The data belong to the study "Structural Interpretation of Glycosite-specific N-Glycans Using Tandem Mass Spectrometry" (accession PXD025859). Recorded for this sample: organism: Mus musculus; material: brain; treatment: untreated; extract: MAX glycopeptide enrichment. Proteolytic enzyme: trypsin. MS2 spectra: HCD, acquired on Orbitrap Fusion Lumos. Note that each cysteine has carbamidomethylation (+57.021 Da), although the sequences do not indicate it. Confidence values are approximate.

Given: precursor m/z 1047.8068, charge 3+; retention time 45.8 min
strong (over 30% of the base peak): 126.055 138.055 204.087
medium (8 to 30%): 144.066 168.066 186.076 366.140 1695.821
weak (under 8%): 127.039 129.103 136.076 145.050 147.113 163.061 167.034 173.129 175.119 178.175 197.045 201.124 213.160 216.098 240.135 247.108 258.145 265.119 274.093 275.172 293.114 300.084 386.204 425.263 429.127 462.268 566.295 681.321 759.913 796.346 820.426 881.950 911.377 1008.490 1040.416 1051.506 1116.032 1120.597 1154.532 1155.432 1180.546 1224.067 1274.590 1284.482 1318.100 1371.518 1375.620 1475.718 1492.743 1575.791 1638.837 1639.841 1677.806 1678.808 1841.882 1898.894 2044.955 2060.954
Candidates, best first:
- EYVN[Deamidated]STSEESHDEDEIRPVQQQDLHR 0.90
Monoisotopic mass: 3140.3919 Da
Mass error: +2.1 ppm
Peak labels: y1 (175.119); y3 (425.263); y9 (1120.597); y12^2 (759.913); y14^2 (881.950); y17^2 (1051.506); y18^2 (1116.032); y19^2 (1180.546); y20^2 (1224.067); y21^2 (1274.590); y22^2 (1318.100); y23^2 (1375.620); b2 (293.114); b9 (1040.416); a2 (265.119); imm(Y) (136.076)